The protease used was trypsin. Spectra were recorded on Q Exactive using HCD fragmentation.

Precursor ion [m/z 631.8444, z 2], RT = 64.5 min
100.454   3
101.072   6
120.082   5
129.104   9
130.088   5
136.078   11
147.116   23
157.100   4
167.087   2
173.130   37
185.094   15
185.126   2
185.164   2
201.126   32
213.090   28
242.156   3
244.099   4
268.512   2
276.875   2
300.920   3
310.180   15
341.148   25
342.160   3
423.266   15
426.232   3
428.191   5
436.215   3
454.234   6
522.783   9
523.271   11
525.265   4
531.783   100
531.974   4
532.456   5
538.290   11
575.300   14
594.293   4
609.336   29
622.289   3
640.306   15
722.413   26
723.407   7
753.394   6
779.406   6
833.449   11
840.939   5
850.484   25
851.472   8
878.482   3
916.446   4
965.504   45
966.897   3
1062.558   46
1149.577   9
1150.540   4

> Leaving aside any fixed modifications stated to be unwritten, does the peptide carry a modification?
Nope.

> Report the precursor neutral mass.
In daltons, 1261.674, from (m/z − 1.00728) × 2.

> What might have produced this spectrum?
ISPDQLADLYK
Certainty: almost certain, 99%

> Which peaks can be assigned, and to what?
[(531.783, "y9 2+"), (1062.558, "y9"), (965.504, "y8"), (173.130, "a2"), (201.126, "b2"), (609.336, "y5"), (213.090, "internal PD"), (722.413, "y6"), (850.484, "y7"), (341.148, "internal PDQ"), (147.116, "y1"), (310.180, "y2"), (423.266, "y3"), (185.094, "internal SP"), (575.300, "y10 2+"), (136.078, "immonium Y"), (523.271, "y9-NH3 2+"), (833.449, "y7-NH3"), (538.290, "y4"), (129.104, "y1-H2O"), (1149.577, "y10"), (522.783, "y9-H2O 2+"), (454.234, "internal PDQL"), (101.072, "immonium Q"), (130.088, "y1-NH3"), (157.100, "internal SP-CO")]

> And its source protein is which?
Alpha-enolase (ENO1, P06733), residues 271 to 281.

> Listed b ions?
b2.

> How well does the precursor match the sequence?
Using the theoretical m/z of 631.8350, one obtains an error of +14.9 ppm.